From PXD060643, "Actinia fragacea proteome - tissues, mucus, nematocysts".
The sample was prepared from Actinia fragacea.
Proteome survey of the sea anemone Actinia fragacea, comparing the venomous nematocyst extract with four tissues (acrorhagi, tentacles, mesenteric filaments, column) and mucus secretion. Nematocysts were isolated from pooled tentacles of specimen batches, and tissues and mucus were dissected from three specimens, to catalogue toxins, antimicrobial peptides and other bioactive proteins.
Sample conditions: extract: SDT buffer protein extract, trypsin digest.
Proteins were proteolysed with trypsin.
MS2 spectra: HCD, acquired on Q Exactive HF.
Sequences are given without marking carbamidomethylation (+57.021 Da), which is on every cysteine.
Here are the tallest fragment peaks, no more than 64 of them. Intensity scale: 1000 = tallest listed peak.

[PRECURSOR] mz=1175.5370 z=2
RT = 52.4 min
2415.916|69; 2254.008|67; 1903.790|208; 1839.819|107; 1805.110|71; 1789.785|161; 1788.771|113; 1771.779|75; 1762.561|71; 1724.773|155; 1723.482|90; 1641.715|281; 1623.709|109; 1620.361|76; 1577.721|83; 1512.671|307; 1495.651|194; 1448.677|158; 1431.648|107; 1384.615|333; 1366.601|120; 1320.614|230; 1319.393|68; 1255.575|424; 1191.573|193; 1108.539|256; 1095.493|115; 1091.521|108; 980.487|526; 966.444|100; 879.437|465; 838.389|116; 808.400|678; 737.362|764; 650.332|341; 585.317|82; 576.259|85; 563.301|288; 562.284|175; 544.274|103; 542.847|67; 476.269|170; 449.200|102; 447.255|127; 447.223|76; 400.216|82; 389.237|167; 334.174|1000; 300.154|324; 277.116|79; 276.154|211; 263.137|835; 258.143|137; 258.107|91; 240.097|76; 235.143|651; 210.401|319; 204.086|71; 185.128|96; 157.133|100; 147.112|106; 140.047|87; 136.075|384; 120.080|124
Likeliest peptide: YVALDFEQEM[+15.9949]QTAASSSSLEK (0.99)
Modifications: oxidation on M10
Formula: C100H156N24O39S
Monoisotopic mass: 2349.0682 Da
Error: -3.7 ppm
Matched intensity: 86%
Bond coverage: 19 of 20
Neutral mass: 2349.059 Da
Peptide ends: one end was not made by the enzyme
Assignments: 147.112 y1 | 276.154 y2 | 389.237 y3 | 476.269 y4 | 563.301 y5 | 650.332 y6 | 737.362 y7 | 808.400 y8 | 879.437 y9 | 980.487 y10 | 1108.539 y11 | 1255.575 y12 | 1384.615 y13 | 1512.671 y14 | 1641.715 y15 | 1788.771 y16 | 263.137 b2 | 334.174 b3 | 447.255 b4 | 562.284 b5 | 838.389 b7 | 966.444 b8 | 1095.493 b9 | 258.143 y2-H2O | 1091.521 y11-NH3 | 1191.573 y12-CH4SO | 1320.614 y13-CH4SO | 1366.601 y13-H2O | 1448.677 y14-CH4SO | 1495.651 y14-NH3 | 1577.721 y15-CH4SO | 1623.709 y15-H2O | 1839.819 y17-CH4SO | 544.274 b5-H2O | 235.143 a2 | 157.133 AL-CO internal | 185.128 AL internal | 240.097 EQ-H2O internal | 258.107 EQ internal | 277.116 FE internal | 300.154 ALD internal | 447.223 ALDF internal | 120.080 immonium F | 136.075 immonium Y | 1789.785 y16 iso1